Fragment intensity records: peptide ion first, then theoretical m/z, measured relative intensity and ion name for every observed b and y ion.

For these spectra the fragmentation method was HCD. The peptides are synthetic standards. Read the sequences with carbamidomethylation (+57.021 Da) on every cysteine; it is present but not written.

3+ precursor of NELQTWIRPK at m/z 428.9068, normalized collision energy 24
147.113 : 2.0 [y1+]
244.093 : 31.0 [b2+]
244.166 : 9.0 [y2+]
257.179 : 7.0 [y4++]
350.219 : 8.0 [y5++]
357.177 : 7.0 [b3+]
400.267 : 20.0 [y3+]
400.742 : 29.0 [y6++]
464.772 : 62.0 [y7++]
485.235 : 2.0 [b4+]
513.351 : 40.0 [y4+]
521.314 : 100.0 [y8++]
585.835 : 29.0 [y9++]
699.430 : 24.0 [y5+]
800.478 : 40.0 [y6+]
928.536 : 3.0 [y7+]

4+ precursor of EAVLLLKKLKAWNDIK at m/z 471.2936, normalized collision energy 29
147.113 : 32.0 [y1+]
201.087 : 4.0 [b2+]
260.197 : 100.0 [y2+]
300.155 : 2.0 [b3+]
375.224 : 2.0 [y3+]
413.239 : 1.0 [b4+]
415.256 : 2.0 [y10+++]
437.743 : 2.0 [y7++]
452.950 : 13.0 [y11+++]
489.267 : 4.0 [y4+]
490.645 : 44.0 [y12+++]
494.285 : 6.0 [y8++]
526.324 : 1.0 [b5+]
528.340 : 72.0 [y13+++]
541.659 : 41.0 [b14+++]
558.332 : 20.0 [y9++]
561.362 : 29.0 [y14+++]
568.892 : 1.0 [b10++]
579.354 : 9.0 [b15+++]
585.041 : 6.0 [y15+++]
622.380 : 9.0 [y10++]
675.346 : 3.0 [y5+]
678.922 : 12.0 [y11++]
735.464 : 10.0 [y12++]
746.383 : 6.0 [y6+]
767.503 : 2.0 [b7+]
792.006 : 3.0 [y13++]
811.985 : 2.0 [b14++]
874.478 : 3.0 [y7+]
987.562 : 3.0 [y8+]

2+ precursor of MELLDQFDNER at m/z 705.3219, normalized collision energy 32
175.119 : 13.0 [y1+]
261.090 : 100.0 [b2+]
304.162 : 3.0 [y2+]
374.174 : 36.0 [b3+]
418.204 : 20.0 [y3+]
487.258 : 2.0 [b4+]
518.738 : 2.0 [y8++]
533.231 : 15.0 [y4+]
575.280 : 2.0 [y9++]
680.300 : 25.0 [y5+]
808.358 : 36.0 [y6+]
923.385 : 84.0 [y7+]
1036.469 : 49.0 [y8+]
1149.553 : 34.0 [y9+]
1278.596 : 6.0 [y10+]

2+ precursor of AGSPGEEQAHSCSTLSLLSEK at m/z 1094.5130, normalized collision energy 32
147.113 : 25.7 [y1+]
216.098 : 2.9 [b3+]
276.155 : 22.9 [y2+]
363.187 : 100.0 [y3+]
476.271 : 57.1 [y4+]
499.215 : 8.6 [b6+]
589.356 : 22.9 [y5+]
628.257 : 8.6 [b7+]
676.388 : 40.0 [y6+]
700.281 : 5.7 [b14++]
756.316 : 8.6 [b8+]
789.472 : 11.4 [y7+]
800.339 : 11.4 [b16++]
827.353 : 14.3 [b9+]
845.409 : 14.3 [y15++]
890.519 : 5.7 [y8+]
909.931 : 5.7 [y16++]
913.423 : 5.7 [b18++]
938.441 : 5.7 [y17++]
956.939 : 2.9 [b19++]
964.412 : 28.6 [b10+]
977.551 : 11.4 [y9+]
986.968 : 91.4 [y18++]
1021.460 : 8.6 [b20++]
1030.484 : 20.0 [y19++]
1051.444 : 17.1 [b11+]
1058.994 : 5.7 [y20++]
1137.582 : 20.0 [y10+]
1211.475 : 8.6 [b12+]
1224.614 : 42.8 [y11+]
1361.673 : 45.7 [y12+]
1432.710 : 22.9 [y13+]
1512.638 : 8.6 [b15+]
1560.769 : 11.4 [y14+]
1599.670 : 8.6 [b16+]
1689.811 : 8.6 [y15+]
1712.754 : 11.4 [b17+]
1825.839 : 8.6 [b18+]

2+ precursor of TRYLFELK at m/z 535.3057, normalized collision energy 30
147.113 : 36.0 [y1+]
258.156 : 3.0 [b2+]
260.197 : 47.0 [y2+]
341.190 : 1.0 [b5++]
389.239 : 3.0 [y3+]
405.711 : 4.0 [b6++]
421.219 : 2.0 [b3+]
534.303 : 10.0 [b4+]
536.308 : 3.0 [y4+]
649.392 : 1.0 [y5+]
681.372 : 16.0 [b5+]
810.414 : 100.0 [b6+]
812.455 : 5.0 [y6+]
923.499 : 33.0 [b7+]

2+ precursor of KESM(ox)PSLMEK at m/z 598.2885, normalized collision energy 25
147.113 : 60.3 [y1+]
258.145 : 43.8 [b2+]
276.155 : 43.8 [y2+]
345.177 : 8.2 [b3+]
407.196 : 26.0 [y3+]
460.714 : 2.7 [b8++]
492.212 : 24.7 [b4+]
520.280 : 8.2 [y4+]
525.236 : 4.1 [b9++]
676.297 : 2.7 [b6+]
704.365 : 80.8 [y6+]
789.381 : 32.9 [b7+]
851.400 : 13.7 [y7+]
920.422 : 50.7 [b8+]
938.432 : 100.0 [y8+]
1049.464 : 74.0 [b9+]
1067.475 : 97.3 [y9+]

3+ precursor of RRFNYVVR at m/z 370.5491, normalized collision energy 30
157.108 : 16.0 [b2++]
175.119 : 60.0 [y1+]
274.187 : 100.0 [y2+]
287.664 : 7.0 [b4++]
369.196 : 30.0 [b5++]
373.256 : 71.0 [y3+]
418.730 : 63.0 [b6++]
468.264 : 19.0 [b7++]
477.269 : 25.0 [y7++]
536.319 : 30.0 [y4+]
650.362 : 15.0 [y5+]
797.430 : 8.0 [y6+]

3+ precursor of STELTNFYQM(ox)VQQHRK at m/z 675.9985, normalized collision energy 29
147.113 : 11.0 [y1+]
189.087 : 32.0 [b2+]
303.214 : 9.0 [y2+]
318.130 : 27.0 [b3+]
431.214 : 6.0 [b4+]
440.273 : 6.0 [y3+]
471.751 : 3.0 [y7++]
532.261 : 3.0 [b5+]
535.780 : 6.0 [y8++]
568.331 : 10.0 [y4+]
617.311 : 20.0 [y9++]
646.304 : 2.0 [b6+]
690.846 : 31.0 [y10++]
696.390 : 11.0 [y5+]
747.867 : 43.0 [y11++]
795.458 : 6.0 [y6+]
798.391 : 100.0 [y12++]
854.933 : 56.0 [y13++]
919.454 : 54.0 [y14++]
942.494 : 8.0 [y7+]
1070.552 : 8.0 [y8+]
1233.616 : 7.0 [y9+]

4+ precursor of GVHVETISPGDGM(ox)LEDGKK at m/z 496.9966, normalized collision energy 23
147.113 : 3.0 [y1+]
294.156 : 2.0 [b3+]
312.161 : 3.0 [b6++]
332.229 : 2.0 [y3+]
368.703 : 3.0 [b7++]
388.185 : 40.0 [y11+++]
393.224 : 1.0 [b4+]
412.219 : 14.0 [b8++]
417.196 : 24.0 [y12+++]
447.256 : 2.0 [y4+]
489.256 : 1.0 [b10++]
504.737 : 1.0 [y9++]
522.267 : 4.0 [b5+]
533.248 : 11.0 [y10++]
576.299 : 2.0 [y5+]
581.774 : 100.0 [y11++]
610.296 : 2.0 [y17+++]
623.315 : 25.0 [b6+]
625.290 : 56.0 [y12++]
681.832 : 2.0 [y13++]
736.399 : 12.0 [b7+]
823.431 : 8.0 [b8+]
893.440 : 1.0 [y8+]
1065.488 : 1.0 [y10+]

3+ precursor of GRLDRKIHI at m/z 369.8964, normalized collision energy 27
132.102 : 23.6 [y1+]
214.130 : 3.2 [b2+]
269.161 : 6.5 [y2+]
299.675 : 5.4 [b5++]
333.724 : 6.5 [y5++]
363.722 : 14.0 [b6++]
391.238 : 2.2 [y6++]
420.264 : 8.6 [b7++]
442.241 : 18.3 [b4+]
447.780 : 5.4 [y7++]
488.794 : 100.0 [b8++]
598.342 : 2.2 [b5+]
781.468 : 1.1 [y6+]
839.521 : 2.2 [b7+]

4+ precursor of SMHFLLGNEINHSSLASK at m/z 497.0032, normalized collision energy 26
147.113 : 6.0 [y1+]
234.145 : 8.0 [y2+]
252.107 : 2.0 [b4++]
305.182 : 7.0 [y3+]
308.649 : 5.0 [b5++]
356.139 : 10.0 [b3+]
365.198 : 7.0 [y7++]
393.702 : 2.0 [b7++]
418.266 : 4.0 [y4+]
419.546 : 1.0 [y12+++]
422.220 : 19.0 [y8++]
450.723 : 1.0 [b8++]
457.241 : 4.0 [y13+++]
478.762 : 22.0 [y9++]
503.207 : 22.0 [b4+]
505.298 : 5.0 [y5+]
515.245 : 1.0 [b9++]
543.283 : 20.0 [y10++]
589.644 : 5.0 [y16+++]
592.330 : 10.0 [y6+]
600.304 : 29.0 [y11++]
616.291 : 53.0 [b5+]
628.815 : 100.0 [y12++]
633.324 : 1.0 [y17+++]
685.357 : 15.0 [y13++]
729.375 : 15.0 [b6+]
786.397 : 8.0 [b7+]
815.433 : 1.0 [y15++]
843.432 : 10.0 [y8+]
900.440 : 3.0 [b8+]
956.516 : 3.0 [y9+]

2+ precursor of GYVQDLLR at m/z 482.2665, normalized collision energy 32
175.119 : 16.0 [y1+]
221.092 : 45.0 [b2+]
288.203 : 8.0 [y2+]
320.160 : 5.0 [b3+]
322.690 : 2.0 [y5++]
372.224 : 5.0 [y6++]
401.287 : 23.0 [y3+]
516.314 : 47.0 [y4+]
644.373 : 100.0 [y5+]
743.441 : 67.0 [y6+]

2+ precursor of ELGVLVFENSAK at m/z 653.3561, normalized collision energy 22
147.113 : 2.0 [y1+]
218.150 : 2.0 [y2+]
243.134 : 23.0 [b2+]
300.155 : 22.0 [b3+]
305.182 : 3.0 [y3+]
399.224 : 36.0 [b4+]
419.225 : 7.0 [y4+]
454.248 : 6.0 [y8++]
503.782 : 1.0 [y9++]
512.308 : 20.0 [b5+]
532.293 : 4.0 [y10++]
548.267 : 15.0 [y5+]
588.835 : 3.0 [y11++]
611.376 : 14.0 [b6+]
695.336 : 88.0 [y6+]
758.445 : 2.0 [b7+]
794.404 : 71.0 [y7+]
907.488 : 100.0 [y8+]
1006.557 : 5.0 [y9+]
1063.578 : 31.0 [y10+]

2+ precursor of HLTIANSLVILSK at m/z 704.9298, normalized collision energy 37
147.113 : 19.0 [y1+]
234.145 : 40.0 [y2+]
251.150 : 100.0 [b2+]
347.229 : 25.0 [y3+]
352.198 : 15.0 [b3+]
369.201 : 11.0 [b7++]
425.743 : 6.0 [b8++]
460.313 : 18.0 [y4+]
465.282 : 7.0 [b4+]
536.319 : 8.0 [b5+]
559.381 : 6.0 [y5+]
650.362 : 8.0 [b6+]
672.465 : 3.0 [y6+]
737.394 : 23.0 [b7+]
759.497 : 4.0 [y7+]
850.478 : 22.0 [b8+]
873.540 : 4.0 [y8+]
944.578 : 6.0 [y9+]
949.547 : 39.0 [b9+]
1057.662 : 5.0 [y10+]
1062.631 : 10.0 [b10+]
1158.709 : 13.0 [y11+]
1271.793 : 4.0 [y12+]